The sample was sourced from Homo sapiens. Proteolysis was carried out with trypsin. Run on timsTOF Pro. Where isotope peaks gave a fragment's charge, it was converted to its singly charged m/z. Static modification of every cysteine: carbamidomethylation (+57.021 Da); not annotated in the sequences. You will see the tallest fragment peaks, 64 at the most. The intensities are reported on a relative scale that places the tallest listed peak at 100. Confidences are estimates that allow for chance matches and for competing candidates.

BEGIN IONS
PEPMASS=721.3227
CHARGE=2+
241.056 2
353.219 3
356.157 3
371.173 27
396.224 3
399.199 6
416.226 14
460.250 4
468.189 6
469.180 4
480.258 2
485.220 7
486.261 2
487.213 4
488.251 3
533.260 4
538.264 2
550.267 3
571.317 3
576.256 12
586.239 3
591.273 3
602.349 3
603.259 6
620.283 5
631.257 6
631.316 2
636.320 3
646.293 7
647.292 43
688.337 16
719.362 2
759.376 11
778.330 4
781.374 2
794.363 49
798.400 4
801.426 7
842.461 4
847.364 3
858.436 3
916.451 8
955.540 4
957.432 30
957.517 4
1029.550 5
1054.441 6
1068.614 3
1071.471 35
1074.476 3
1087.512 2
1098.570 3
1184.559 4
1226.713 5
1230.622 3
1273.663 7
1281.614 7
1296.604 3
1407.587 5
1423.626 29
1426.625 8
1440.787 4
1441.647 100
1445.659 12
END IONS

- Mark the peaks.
  416.226 y4
576.256 y5
647.292 y6
794.363 y7
957.432 y8
1071.471 y9
1184.559 y10
1281.614 y11
371.173 b3
485.220 b4
399.199 y4-NH3
1054.441 y9-NH3
468.189 b4-NH3
631.257 b5-NH3
778.330 b6-NH3
1441.647 precursor
488.251 internal PLNY
538.264 internal LNYF

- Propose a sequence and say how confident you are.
  * CPLNYFACPSGR | 99%

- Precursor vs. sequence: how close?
  The theoretical m/z is 721.3212, which gives an error of +2.1 ppm.

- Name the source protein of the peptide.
  Prolow-density lipoprotein receptor-related protein 1 (LRP1, Q07954), residues 2696 to 2707.

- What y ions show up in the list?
  y4, y5, y6, y7, y8, y9, y10 and y11.

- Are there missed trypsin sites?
  Missed sites: 0.